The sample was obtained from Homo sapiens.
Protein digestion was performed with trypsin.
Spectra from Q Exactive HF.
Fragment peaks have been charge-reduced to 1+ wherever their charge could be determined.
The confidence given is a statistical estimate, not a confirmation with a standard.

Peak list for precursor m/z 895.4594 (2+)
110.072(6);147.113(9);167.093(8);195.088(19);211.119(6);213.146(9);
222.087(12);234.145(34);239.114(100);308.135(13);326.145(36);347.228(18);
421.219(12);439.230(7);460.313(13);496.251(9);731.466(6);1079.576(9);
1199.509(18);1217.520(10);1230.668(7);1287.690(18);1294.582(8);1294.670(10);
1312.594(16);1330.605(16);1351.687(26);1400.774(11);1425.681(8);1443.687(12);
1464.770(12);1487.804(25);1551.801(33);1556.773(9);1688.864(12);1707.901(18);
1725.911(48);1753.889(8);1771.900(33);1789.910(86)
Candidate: THSLGGGTGSGM(ox)GTLLISK
Reliability: low
Next best: THSLGGGTGSGM(ox)GTLLLSK (low)
Precursor neutral mass: 1788.904 Da
What each peak is for the first candidate:
239.114,b2
1789.910,parent
326.145,b3
234.145,y2
1551.801,y17
1351.687,y15
1487.804,y17-64
347.228,y3
1287.690,y15-64
1199.509,b14-18
1312.594,b15-18
1330.605,b15
308.135,b3-18
460.313,y4
1464.770,y16
1688.864,y18
421.219,b4-18
1443.687,b16
1400.774,y16-64
1294.670,y14
1217.520,b14
1079.576,y11
496.251,b5
147.113,y1
1556.773,b17
1425.681,b16-18
439.230,b4
1230.668,y14-64
211.119,a2
731.466,y7
110.072,imm. H